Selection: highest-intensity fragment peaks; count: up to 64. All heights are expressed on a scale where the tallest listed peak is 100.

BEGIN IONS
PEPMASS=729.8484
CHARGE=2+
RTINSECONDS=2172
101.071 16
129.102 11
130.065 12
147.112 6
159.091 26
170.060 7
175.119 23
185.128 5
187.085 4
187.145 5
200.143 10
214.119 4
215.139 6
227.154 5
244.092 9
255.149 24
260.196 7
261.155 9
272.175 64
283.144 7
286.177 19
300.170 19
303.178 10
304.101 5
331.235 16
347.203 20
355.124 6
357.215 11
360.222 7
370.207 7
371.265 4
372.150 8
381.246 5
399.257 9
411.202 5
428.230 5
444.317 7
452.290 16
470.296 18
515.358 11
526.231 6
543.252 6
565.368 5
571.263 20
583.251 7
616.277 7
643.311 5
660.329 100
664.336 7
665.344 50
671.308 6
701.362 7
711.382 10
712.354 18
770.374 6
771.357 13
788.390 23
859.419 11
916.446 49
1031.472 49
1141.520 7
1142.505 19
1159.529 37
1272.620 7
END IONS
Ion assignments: {"y1 +R": 175.119, "y3 +TA": 347.203, "y6 +PTD": 660.329, "y7 +Q": 788.390, "y8 +A": 859.419, "y9 +G": 916.446, "y10 +N(+0.98)": 1031.472, "y11 +Q": 1159.529, "y12 +L": 1272.620, "b2 +WL": 300.170, "b3 +Q": 428.230, "b4 +N(+0.98)": 543.252, "b6 +GA": 671.308, "y6-NH3": 643.311, "y7-H2O": 770.374, "y7-NH3": 771.357, "y11-H2O": 1141.520, "y11-NH3": 1142.505, "y11-H2O++": 571.263, "b3-NH3": 411.202, "b4-NH3": 526.231, "b5-NH3": 583.251, "a2": 272.175, "internal QN(+0.98)": 244.092, "internal QN(+0.98)GA": 372.150, "imm Q": 101.071, "imm W": 159.091}
Candidates, best first:
* WLQN(+0.98)GAQPTDTAR, 0.99
Mass error: -5.2 ppm
Backbone bonds with an ion: 9 of 12
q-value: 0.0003

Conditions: The analysed material came from Maribacter sp. MAR_2009_72. Conditions of this sample: strain: MAR_2009_72 (DSM 29384); material: cells; medium: HaHa_100V with 0.3 g/L casamino acids; treatment: galactose; dose: 2 g/L; time: harvest at OD600 0.25. The protein sample was treated with trypsin for digestion. Which instrument and fragmentation? Q Exactive HF and HCD.